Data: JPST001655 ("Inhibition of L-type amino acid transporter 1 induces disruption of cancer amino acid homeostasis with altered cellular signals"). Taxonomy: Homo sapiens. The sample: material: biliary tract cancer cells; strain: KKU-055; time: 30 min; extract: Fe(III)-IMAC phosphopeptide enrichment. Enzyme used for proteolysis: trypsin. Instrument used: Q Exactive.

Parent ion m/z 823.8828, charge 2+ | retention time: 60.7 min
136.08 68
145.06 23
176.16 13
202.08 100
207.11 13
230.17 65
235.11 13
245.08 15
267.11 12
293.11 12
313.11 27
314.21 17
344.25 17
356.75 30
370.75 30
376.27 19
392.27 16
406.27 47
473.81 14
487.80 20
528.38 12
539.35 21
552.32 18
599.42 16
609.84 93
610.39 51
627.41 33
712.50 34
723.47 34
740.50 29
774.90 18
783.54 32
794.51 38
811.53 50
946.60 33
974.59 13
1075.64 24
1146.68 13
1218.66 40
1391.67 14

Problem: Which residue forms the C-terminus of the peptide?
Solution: G, glycine.

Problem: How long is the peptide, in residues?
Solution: The peptide has 13 residues.

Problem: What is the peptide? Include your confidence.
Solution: (tmt)-RGIAIAYEDEGS(ph)G
Confidence in the match: almost certain
Other candidates: none close

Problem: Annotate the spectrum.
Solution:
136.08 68 imm. Y
145.06 23 y2-H3PO4
176.16 13 unknown
202.08 100 y3-H3PO4
207.11 13 internal-AY-CO
230.17 65 tag ion
235.11 13 internal-AY
245.08 15 internal-ED
267.11 12 unknown
293.11 12 internal-YE
313.11 27 unknown
314.21 17 unknown
344.25 17 unknown
356.75 30 unknown
370.75 30 unknown
376.27 19 unknown
392.27 16 unknown
406.27 47 b6^2
473.81 14 unknown
487.80 20 b7^2
528.38 12 a3
539.35 21 b3-NH3
552.32 18 b8^2
599.42 16 a4
609.84 93 b9^2
610.39 51 b4-NH3
627.41 33 b4
712.50 34 a5
723.47 34 b5-NH3
740.50 29 b5
774.90 18 precursor-H3PO4^2
783.54 32 a6
794.51 38 b6-NH3
811.53 50 b6
946.60 33 a7
974.59 13 b7
1075.64 24 unknown
1146.68 13 unknown
1218.66 40 b9
1391.67 14 unknown